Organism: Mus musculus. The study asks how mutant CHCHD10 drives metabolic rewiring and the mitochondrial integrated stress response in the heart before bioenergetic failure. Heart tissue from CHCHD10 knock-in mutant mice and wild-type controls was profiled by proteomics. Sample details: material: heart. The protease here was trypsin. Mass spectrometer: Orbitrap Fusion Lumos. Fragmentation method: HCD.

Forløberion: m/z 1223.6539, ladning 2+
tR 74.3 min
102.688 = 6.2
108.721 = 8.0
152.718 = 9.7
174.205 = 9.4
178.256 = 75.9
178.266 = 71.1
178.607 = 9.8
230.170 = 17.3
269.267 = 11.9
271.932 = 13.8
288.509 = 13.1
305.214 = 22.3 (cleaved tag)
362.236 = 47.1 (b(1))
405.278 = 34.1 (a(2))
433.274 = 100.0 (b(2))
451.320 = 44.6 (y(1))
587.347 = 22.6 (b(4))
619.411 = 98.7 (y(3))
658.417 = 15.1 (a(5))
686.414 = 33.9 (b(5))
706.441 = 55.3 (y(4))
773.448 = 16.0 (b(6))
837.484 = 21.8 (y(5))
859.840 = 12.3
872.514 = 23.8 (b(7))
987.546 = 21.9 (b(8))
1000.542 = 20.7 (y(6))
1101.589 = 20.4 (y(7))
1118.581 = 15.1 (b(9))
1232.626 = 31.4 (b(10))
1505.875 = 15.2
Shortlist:
* [TMTpro]-GAPGVSVDMNITYMSPAK[TMTpro] (high, 99%)
PTMs: a TMTpro tag on the N-terminus and a TMTpro tag on K18 | Molecular formula: C95[13C]14H178N22[15N]4O32S2 | Precursor error: +1.6 ppm | Bond coverage: 15 of 17 | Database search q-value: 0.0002 | From protein: Acyl-coenzyme A thioesterase 13 (Acot13, Q9CQR4) | Protein positions: 78-95 | Protein's organism: Mus musculus | Observed mass: 2445.293 Da | Order not fixed by the main ion series: P3-G4, P16-A17